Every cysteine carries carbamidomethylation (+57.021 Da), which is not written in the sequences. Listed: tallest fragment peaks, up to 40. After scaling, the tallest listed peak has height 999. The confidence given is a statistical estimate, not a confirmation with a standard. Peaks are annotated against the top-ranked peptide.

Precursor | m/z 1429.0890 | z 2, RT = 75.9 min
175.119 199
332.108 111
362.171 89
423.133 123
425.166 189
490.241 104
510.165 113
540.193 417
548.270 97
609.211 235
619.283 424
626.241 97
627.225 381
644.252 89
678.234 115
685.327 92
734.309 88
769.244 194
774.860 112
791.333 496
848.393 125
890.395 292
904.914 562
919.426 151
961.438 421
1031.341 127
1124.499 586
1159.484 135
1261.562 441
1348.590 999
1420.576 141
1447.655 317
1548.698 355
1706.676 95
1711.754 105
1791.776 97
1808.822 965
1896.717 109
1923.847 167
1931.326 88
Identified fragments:
- y1, 175.119
- int TDD, 332.108
- int PYT, 362.171
- int CFD, 423.133
- b4, 425.166
- y3, 490.241
- int DSCF, 510.165
- b5, 540.193
- int PYTVS, 548.270
- b6-H2O, 609.211
- y4, 619.283
- b6, 627.225
- int PYTVSH, 685.327
- y5, 734.309
- b7-H2O, 769.244
- y13^2, 774.860
- y6, 791.333
- y7, 890.395
- y15^2, 904.914
- y8, 961.438
- b9-H2O, 1031.341
- y9, 1124.499
- y19^2, 1159.484
- y10, 1261.562
- y11, 1348.590
- precursor-NH3^2, 1420.576
- y12, 1447.655
- y13, 1548.698
- y14, 1711.754
- y15-NH3, 1791.776
- y15, 1808.822
- b16, 1896.717
- y16, 1923.847
Putative peptide: [-17.0265]-QPTDDSCFDPYTVSHYAVGDEWER
Confidence in the match: very high
Elemental formula: C125H169N31O45S
Taxon: Homo sapiens
Measured neutral mass: 2856.163 Da

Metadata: Biological source: Homo sapiens. Recorded for this sample: clinical group: histologically normal; time: fetal; material: gut; extract: basic reversed-phase peptide fractionation; method: basic reversed-phase fractionation, LTQ Orbitrap Elite; fraction: 04. Fragmentation | HCD.